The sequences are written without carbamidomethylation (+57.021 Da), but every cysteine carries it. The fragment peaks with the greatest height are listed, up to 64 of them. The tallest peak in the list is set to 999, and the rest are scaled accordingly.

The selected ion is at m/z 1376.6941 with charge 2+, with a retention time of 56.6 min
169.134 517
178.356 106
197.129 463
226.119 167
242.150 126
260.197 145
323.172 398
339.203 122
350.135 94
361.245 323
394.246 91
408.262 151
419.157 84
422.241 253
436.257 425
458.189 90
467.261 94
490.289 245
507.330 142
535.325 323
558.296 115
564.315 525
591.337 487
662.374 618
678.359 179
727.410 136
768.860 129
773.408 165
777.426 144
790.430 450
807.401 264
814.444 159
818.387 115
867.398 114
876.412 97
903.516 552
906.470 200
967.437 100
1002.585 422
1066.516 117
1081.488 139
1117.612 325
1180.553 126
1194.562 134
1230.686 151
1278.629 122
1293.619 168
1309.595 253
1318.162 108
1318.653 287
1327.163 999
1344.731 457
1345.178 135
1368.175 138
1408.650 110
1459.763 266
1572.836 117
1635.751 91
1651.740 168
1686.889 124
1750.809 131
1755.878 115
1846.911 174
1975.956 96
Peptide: VPPQLQNECNLDNLDVLQATETIK
Reliability: 0.99
Mods: only the fixed ones
Calculated monoisotopic mass: 2751.3749 Da
Precursor error: -0.5 ppm
Intensity explained: 80%
Bonds covered: 20 of 23
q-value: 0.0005
Precursor neutral mass: 2751.374 Da
Fragment assignments:
260.197: y2
361.245: y3
490.289: y4
591.337: y5
662.374: y6
790.430: y7
903.516: y8
1002.585: y9
1117.612: y10
1230.686: y11
1344.731: y12
1459.763: y13
1572.836: y14
1686.889: y15
1846.911: y16
1975.956: y17
1278.629: y22++
1327.163: y23++
197.129: b2
422.241: b4
535.325: b5
777.426: b7
906.470: b8
1180.553: b10
1293.619: b11
1408.650: b12
1750.809: b15
773.408: y7-NH3
1318.162: y23-H2O++
1318.653: y23-NH3++
169.134: a2
394.246: a4
507.330: a5
1368.175: precursor-NH3++
226.119: int PQ
242.150: int QL
323.172: int PPQ
339.203: int PQL
436.257: int PPQL
458.189: int DNLD
467.261: int PQLQ
564.315: int PPQLQ
678.359: int PPQLQN

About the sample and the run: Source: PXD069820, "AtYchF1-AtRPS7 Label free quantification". Origin (species): Arabidopsis thaliana. Experimental condition: material: whole seedlings; time: 11 days old. The digesting enzyme was trypsin. Spectra from Orbitrap Fusion Lumos, fragmentation method HCD.